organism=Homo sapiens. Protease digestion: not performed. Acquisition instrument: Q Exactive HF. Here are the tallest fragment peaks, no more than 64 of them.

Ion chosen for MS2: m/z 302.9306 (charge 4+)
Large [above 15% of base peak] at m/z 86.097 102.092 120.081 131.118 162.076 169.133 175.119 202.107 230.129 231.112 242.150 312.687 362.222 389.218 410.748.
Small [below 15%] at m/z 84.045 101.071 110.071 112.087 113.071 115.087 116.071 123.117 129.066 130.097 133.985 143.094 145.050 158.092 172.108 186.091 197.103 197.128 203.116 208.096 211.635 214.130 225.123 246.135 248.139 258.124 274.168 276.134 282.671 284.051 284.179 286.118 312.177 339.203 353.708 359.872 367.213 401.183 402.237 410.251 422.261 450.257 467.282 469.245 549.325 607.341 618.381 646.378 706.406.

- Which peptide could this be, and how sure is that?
  LQFPVGRVHR
Posterior probability: 0.99
Other candidates: none found

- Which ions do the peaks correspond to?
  {"y1": 175.119, "y2": 312.177, "y4++": 284.179, "y5++": 312.687, "y6++": 362.222, "y7++": 410.748, "y7+++": 274.168, "b2": 242.150, "b3": 389.218, "y1-NH3": 158.092, "y5-NH3": 607.341, "y6-NH3": 706.406, "y6-NH3++": 353.708, "y7-NH3++": 402.237, "b2-NH3": 225.123, "b4-NH3": 469.245, "internal-PV-CO": 169.133, "internal-PV": 197.128, "internal-GR": 214.130, "internal-QF-CO": 248.139, "internal-QF": 276.134, "internal-PVGR": 410.251, "internal-GRVH": 450.257, "internal-PVGRVH": 646.378, "immonium Q-NH3": 84.045, "immonium L/I": 86.097, "immonium Q": 101.071, "immonium H": 110.071, "immonium R-NH3": 112.087, "immonium F": 120.081}

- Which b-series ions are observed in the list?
  b2 and b3.